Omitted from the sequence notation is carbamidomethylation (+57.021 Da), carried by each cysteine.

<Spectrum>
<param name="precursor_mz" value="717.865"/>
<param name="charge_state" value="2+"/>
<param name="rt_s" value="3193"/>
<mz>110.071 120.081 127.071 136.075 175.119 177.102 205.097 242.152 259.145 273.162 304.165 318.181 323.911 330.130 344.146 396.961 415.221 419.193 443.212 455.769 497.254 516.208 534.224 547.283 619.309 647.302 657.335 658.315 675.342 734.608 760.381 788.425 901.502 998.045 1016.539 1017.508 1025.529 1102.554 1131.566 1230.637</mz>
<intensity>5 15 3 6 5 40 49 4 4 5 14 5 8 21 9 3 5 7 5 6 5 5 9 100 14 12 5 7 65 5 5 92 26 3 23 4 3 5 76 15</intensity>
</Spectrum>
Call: GFVDDIIQPSSTR
How sure: 99%
Modified residues: none
Elemental formula: C62H99N17O22
Calculated mass: 1433.7151 Da
Matched intensity: 90%
Bonds covered: 8 of 12
From protein: Propionyl-CoA carboxylase beta chain, mitochondrial (Pccb, Q99MN9)
Observed mass: 1433.715 Da
Annotated peaks:
547.283,y5
788.425,y7
1131.566,y10
675.342,y6
205.097,b2
177.102,a2
901.502,y8
1016.539,y9
330.130,VDD internal
120.081,imm(F)
1230.637,y11
304.165,b3
619.309,a6
647.302,b6
534.224,b5
344.146,DDI internal
658.315,y6-17
419.193,b4
443.212,VDDI internal
760.381,b7
175.119,y1
657.335,y6-18
516.208,b5-18
259.145,y2-17
242.152,IQ internal

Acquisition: Taxon: Mus musculus. Sample details: material: visceral (epididymal) adipose tissue explant secretome; treatment: exercise training; health: obese; medium: EX-CELL 325 PF CHO serum-free medium. The protein sample was treated with trypsin for digestion.